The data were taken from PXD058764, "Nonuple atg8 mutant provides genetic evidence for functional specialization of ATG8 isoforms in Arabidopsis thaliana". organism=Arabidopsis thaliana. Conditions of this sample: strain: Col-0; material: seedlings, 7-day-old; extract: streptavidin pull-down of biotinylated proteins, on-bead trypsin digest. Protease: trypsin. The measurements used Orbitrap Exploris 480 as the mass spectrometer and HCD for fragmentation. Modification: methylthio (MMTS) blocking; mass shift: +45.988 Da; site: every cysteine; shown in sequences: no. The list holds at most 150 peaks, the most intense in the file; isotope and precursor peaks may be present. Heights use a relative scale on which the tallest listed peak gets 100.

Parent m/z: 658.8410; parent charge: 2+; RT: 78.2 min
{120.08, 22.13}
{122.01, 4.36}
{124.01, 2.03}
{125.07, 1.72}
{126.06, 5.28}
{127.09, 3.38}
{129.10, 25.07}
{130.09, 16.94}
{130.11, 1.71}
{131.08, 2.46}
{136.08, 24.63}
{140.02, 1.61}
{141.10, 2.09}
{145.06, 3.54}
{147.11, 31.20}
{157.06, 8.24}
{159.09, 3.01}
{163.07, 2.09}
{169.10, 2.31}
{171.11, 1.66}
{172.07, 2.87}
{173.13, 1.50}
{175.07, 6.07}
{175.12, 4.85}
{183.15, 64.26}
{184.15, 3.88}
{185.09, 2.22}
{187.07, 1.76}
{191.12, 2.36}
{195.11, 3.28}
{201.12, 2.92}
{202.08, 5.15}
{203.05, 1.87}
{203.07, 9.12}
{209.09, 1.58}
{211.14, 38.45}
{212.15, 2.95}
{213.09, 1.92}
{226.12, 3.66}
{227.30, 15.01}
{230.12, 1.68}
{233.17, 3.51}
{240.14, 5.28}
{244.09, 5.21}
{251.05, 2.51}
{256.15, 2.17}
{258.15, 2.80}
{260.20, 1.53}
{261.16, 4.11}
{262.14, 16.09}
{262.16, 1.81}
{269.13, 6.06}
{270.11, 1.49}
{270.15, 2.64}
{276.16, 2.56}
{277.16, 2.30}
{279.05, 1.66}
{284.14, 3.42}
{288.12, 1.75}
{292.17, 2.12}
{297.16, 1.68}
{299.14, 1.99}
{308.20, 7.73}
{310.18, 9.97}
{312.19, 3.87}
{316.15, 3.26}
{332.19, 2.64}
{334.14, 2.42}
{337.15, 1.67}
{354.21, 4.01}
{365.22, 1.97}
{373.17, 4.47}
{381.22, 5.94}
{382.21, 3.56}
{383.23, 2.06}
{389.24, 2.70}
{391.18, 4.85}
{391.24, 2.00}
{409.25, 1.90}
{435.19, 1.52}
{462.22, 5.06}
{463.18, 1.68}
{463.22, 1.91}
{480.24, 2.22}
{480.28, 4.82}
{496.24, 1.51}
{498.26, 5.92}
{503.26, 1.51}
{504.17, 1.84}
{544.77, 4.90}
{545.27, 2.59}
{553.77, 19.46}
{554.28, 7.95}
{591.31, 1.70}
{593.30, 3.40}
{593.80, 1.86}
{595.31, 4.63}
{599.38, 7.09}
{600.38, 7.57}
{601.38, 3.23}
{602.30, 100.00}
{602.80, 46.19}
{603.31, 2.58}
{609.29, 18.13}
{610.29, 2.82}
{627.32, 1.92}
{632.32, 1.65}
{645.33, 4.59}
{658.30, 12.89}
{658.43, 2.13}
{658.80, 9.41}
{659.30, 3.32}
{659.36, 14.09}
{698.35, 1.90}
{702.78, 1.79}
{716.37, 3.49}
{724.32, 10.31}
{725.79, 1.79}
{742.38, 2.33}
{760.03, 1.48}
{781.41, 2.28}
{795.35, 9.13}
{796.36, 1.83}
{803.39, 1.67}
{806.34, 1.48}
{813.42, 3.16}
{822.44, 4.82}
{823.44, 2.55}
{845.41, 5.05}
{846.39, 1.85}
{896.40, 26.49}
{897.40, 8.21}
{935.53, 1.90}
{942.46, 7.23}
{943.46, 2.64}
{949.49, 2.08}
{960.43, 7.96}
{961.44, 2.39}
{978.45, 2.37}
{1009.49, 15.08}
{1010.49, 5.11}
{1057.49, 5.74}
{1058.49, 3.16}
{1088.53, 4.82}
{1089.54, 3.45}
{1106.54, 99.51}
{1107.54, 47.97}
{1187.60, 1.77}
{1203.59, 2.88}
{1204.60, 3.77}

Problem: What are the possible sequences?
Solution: LPPLTADFAEDK (0.99)

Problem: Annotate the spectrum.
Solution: {"120.08": "imm(F)", "129.10": "y1-H2O", "130.09": "y1-NH3", "130.11": "y1-H2O 13C", "147.11": "y1", "183.15": "a2", "184.15": "a2 13C", "187.07": "int. AD", "195.11": "int. PP", "211.14": "b2", "212.15": "b2 13C", "262.14": "y2", "270.11": "int. TAD-H2O", "288.12": "int. TAD", "308.20": "b3", "312.19": "int. PLT", "334.14": "int. ADF", "373.17": "y3-H2O", "383.23": "int. PLTA", "391.18": "y3", "409.25": "int. PPLT", "435.19": "int. TADF", "462.22": "y4", "463.18": "int. DFAE", "463.22": "y4 13C", "480.28": "int. PPLTA", "496.24": "y9-H2O^2+", "498.26": "int. PLTAD", "544.77": "y10-H2O^2+", "545.27": "y10-H2O^2+ 13C", "553.77": "y10^2+", "554.28": "y10^2+ 13C", "593.30": "y11-H2O^2+", "593.80": "y11-H2O^2+ 13C", "595.31": "int. PPLTAD", "602.30": "y11^2+", "602.80": "y11^2+ 13C", "603.31": "y11^2+ 13C2", "609.29": "y5", "610.29": "y5 13C", "645.33": "int. PLTADF", "724.32": "y6", "795.35": "y7", "796.36": "y7 13C", "896.40": "y8", "897.40": "y8 13C", "1009.49": "y9", "1010.49": "y9 13C", "1088.53": "y10-H2O", "1089.54": "y10-H2O 13C", "1106.54": "y10", "1107.54": "y10 13C", "1203.59": "y11", "1204.60": "y11 13C"}